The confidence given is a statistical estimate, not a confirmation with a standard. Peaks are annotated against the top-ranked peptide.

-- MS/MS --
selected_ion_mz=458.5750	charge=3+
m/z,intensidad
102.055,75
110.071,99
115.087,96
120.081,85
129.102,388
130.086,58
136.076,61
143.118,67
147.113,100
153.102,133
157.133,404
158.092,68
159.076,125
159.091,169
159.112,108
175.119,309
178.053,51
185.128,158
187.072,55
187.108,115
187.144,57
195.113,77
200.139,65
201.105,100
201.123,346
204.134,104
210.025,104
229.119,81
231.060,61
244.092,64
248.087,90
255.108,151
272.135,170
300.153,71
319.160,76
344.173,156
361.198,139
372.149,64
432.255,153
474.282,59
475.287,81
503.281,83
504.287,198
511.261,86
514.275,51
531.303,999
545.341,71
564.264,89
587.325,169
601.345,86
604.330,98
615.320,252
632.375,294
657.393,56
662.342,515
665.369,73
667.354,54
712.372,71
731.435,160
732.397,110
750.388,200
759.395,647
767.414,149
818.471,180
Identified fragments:
158.092	y1-NH3
159.091	Imm-W
175.119	y1
255.108	b2-NH3
272.135	b2
344.173	y2-NH3
361.198	y2
474.282	y3
514.275	y4-NH3
531.303	y4
587.325	a5
615.320	b5
662.342	y5
712.372	b6
759.395	y6
Top candidate: DRKSQPMGLWR
Estimated confidence: 99%
PTMs: none | Calculated mass: 1372.7034 Da | Precursor error: -0.2 ppm | Source protein: Zinc-alpha-2-glycoprotein (AZGP1, P25311) | Protein positions: 65-75 | Species: Homo sapiens | Order not shown by the fragments: D1-R2, K3-Q5

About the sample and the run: Organism of origin: Homo sapiens. Sample details: material: eccrine sweat; clinical group: healthy. The protease used was trypsin. Instrument for these spectra: Q Exactive Plus. Multiply charged fragments may be listed at their singly charged m/z, since the data were charge-deconvoluted.